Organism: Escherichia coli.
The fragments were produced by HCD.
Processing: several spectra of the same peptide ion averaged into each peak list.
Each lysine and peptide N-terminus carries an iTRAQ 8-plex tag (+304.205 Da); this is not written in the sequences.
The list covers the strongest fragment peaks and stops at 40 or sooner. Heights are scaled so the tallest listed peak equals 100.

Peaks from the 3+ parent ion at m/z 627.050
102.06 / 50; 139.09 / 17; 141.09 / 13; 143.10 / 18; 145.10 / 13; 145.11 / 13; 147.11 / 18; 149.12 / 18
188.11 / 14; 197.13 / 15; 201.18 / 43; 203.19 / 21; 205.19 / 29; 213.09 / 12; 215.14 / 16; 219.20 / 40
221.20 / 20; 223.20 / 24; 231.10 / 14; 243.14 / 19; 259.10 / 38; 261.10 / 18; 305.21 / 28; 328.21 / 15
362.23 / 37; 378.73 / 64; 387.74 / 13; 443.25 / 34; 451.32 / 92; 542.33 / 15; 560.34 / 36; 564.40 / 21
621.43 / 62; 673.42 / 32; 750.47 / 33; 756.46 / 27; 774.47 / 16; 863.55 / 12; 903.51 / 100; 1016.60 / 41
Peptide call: GPTLTEILEGLK (very high)
Elemental formula: C71[13C]14H147N19[15N]2O25
Calculated monoisotopic mass: 1878.1287 Da
Cleavages seen: 10 of 11
Order taken from the database: P2-T3
Ions assigned:
- imm E, 102.06
- internal TL-H2O, 197.13
- internal TE-H2O, 213.09
- internal TL, 215.14
- internal TE, 231.10
- internal EI, 243.14
- whole tag, 305.21
- b(1), 362.23
- y(1), 451.32
- b(3)-H2O, 542.33
- b(3), 560.34
- y(2), 564.40
- y(3), 621.43
- b(4), 673.42
- y(4), 750.47
- b(5)-H2O, 756.46
- b(5), 774.47
- y(5), 863.55
- b(6), 903.51
- b(7), 1016.60